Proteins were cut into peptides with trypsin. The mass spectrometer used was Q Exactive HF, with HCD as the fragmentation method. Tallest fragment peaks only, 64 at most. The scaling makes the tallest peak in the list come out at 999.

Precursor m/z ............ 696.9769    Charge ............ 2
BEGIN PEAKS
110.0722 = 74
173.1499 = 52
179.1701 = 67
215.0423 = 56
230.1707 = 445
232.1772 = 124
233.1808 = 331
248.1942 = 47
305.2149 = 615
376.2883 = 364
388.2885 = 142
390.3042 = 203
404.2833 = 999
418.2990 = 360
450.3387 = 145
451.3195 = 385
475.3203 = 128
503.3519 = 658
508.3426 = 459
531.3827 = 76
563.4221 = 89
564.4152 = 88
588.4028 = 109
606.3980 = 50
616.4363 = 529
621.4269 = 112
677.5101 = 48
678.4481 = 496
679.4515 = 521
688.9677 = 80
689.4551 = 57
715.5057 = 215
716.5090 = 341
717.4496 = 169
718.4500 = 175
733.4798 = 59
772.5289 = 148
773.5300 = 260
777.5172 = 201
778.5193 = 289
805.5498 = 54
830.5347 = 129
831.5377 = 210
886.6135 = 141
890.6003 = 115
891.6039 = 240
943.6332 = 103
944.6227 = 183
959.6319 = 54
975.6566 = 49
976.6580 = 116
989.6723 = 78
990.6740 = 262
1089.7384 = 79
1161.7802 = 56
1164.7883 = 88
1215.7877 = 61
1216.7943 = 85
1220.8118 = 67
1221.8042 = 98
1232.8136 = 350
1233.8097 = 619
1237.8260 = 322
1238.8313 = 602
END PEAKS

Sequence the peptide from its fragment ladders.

The 2+ precursor ion, m/z 696.9769, has neutral mass 1391.939 Da.

With water plus a proton (19.018) as the starting point, the y ladder from the C-terminus reads:
y1 451.3195: +432.3017 = K(+304.21)
y2 508.3426: +57.0231 = G
y3 621.4269: +113.0843 = L/I
y4 678.4481: +57.0212 = G
y5 777.5172: +99.0691 = V
y6 890.6003: +113.0831 = L/I
y7 989.6723: +99.0720 = V
Mass difference, last y ion to MH+: 403.27 = V with the terminal +304.21

Reading the b ions from the N-terminus, with a proton (1.007) as the start:
b1 404.2833: +403.2760 = V with the terminal +304.21
b2 503.3519: +99.0686 = V
b3 616.4363: +113.0844 = L/I
b4 715.5057: +99.0694 = V
b5 772.5289: +57.0232 = G
From the final b ion to the whole peptide (MH+ minus water): 602.41 = an unassigned stretch

The peptide that matches is [+304.2071]-VVLVGLGK[+304.2071], with a calculated mass of 1391.936 Da. These steps cannot tell L from I.

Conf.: confident, 99%
Assigned peaks: intact tag 305.2149, a1 376.2883, b1 404.2833, y1 451.3195, b2 503.3519, y2 508.3426, b3 616.4363, y3 621.4269, y4 678.4481, b4 715.5057, b5 772.5289, y5 777.5172, y6 890.6003, y7 989.6723